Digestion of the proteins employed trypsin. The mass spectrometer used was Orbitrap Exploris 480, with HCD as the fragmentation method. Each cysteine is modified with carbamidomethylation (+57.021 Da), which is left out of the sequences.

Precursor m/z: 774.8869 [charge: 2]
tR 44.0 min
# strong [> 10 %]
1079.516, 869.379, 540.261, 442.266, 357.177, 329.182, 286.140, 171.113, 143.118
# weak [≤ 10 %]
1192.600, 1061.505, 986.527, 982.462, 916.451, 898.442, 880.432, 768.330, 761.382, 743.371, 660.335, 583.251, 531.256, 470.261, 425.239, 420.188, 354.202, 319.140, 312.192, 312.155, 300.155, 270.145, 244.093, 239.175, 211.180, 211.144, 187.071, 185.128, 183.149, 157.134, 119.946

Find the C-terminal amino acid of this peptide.
It is tyrosine (Y).

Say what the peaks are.
319.14  y2
420.19  y3
583.25  y4
768.33  y6
869.38  y7
982.46  y8
1079.52  y9
540.26  y9^2
1192.60  y10
171.11  b2
286.14  b3
357.18  b4
470.26  b5
1061.51  y9-H2O
531.26  y9-H2O^2
143.12  a2
329.18  a4
442.27  a5
157.13  int(AL-CO)
183.15  int(LP-CO)
185.13  int(AL)
187.07  int(DA)
211.14  int(LP)
300.16  int(IDA)
312.19  int(PLT)
660.34  int(PLTGQY)

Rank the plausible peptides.
1. GIDALPLTGQYTHY - 0.99

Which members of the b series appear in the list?
b2, b3, b4 and b5.

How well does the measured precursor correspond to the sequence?
Calculation gives m/z 774.8883, hence an error of -1.8 ppm.

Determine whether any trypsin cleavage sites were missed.
It has none.

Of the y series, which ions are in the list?
y2, y3, y4, y6, y7, y8, y9 and y10.